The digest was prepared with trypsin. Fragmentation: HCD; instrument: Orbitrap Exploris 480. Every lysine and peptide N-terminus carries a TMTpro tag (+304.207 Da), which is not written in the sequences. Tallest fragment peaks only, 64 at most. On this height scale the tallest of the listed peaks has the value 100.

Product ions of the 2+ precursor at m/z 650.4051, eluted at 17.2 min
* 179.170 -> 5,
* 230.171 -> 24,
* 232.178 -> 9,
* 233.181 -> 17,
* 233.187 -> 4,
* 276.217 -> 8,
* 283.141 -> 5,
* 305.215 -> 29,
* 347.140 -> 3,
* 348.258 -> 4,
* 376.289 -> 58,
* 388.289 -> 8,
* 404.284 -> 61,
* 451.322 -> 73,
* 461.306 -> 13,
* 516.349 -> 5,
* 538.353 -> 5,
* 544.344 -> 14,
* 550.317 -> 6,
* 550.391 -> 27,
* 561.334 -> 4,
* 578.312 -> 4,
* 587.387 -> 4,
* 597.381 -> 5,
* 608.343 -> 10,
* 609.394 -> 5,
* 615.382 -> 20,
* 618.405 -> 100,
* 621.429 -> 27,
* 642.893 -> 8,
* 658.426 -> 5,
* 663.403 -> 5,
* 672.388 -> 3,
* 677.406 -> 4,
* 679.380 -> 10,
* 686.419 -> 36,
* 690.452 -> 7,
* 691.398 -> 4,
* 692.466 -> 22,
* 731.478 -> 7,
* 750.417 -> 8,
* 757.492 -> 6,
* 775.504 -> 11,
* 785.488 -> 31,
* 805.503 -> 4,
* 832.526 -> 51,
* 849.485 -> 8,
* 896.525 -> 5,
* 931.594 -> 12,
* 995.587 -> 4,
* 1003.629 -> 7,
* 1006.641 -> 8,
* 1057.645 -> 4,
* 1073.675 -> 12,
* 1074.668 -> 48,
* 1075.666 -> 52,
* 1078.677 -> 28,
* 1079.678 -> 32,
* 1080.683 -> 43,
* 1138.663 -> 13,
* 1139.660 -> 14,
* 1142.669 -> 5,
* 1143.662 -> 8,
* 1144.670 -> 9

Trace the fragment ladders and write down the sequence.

The precursor is at m/z 650.4051, its charge is 2+, and its neutral mass is 1298.796 Da.

Beginning at water plus a proton (19.018), read the y ions from the C-terminus:
y1 451.322: +432.304 = K(+304.21)
y2 550.391: +99.069 = V
y3 621.429: +71.038 = A
y4 692.466: +71.037 = A
y6 896.525: +204.059 = a gap, perhaps C + T, or G + M(+15.99)
Final y -> MH+: 403.28 = V with the terminal +304.21

Stepping through the b ions from the N-terminus, beginning from a proton (1.007):
b1 404.284: +403.277 = V with the terminal +304.21
b2 461.306: +57.022 = G
b3 608.343: +147.037 = M(+15.99)
b4 679.380: +71.037 = A
b5 750.417: +71.037 = A
b6 849.485: +99.068 = V
How far from the last b ion to MH+ minus water? 432.31 = K(+304.21)

With a calculated mass of 1298.788 Da, VGM(+15.99)AAVK is the matched peptide.

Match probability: 99%
Explained peaks: 618.405 precursor-CH4SO++ | 451.322 y1+ | 404.284 b1+ | 376.289 a1+ | 832.526 y6-CH4SO+ | 686.419 b5-CH4SO+ | 785.488 b6-CH4SO+ | 305.215 whole tag | 621.429 y3+ | 550.391 y2+ | 692.466 y4+ | 615.382 b4-CH4SO+ | 544.344 b3-CH4SO+ | 461.306 b2+ | 775.504 y5-CH4SO+ | 608.343 b3+ | 679.380 b4+ | 750.417 b5+ | 849.485 b6+ | 896.525 y6+ | 347.140 internal GM(+15.99)AA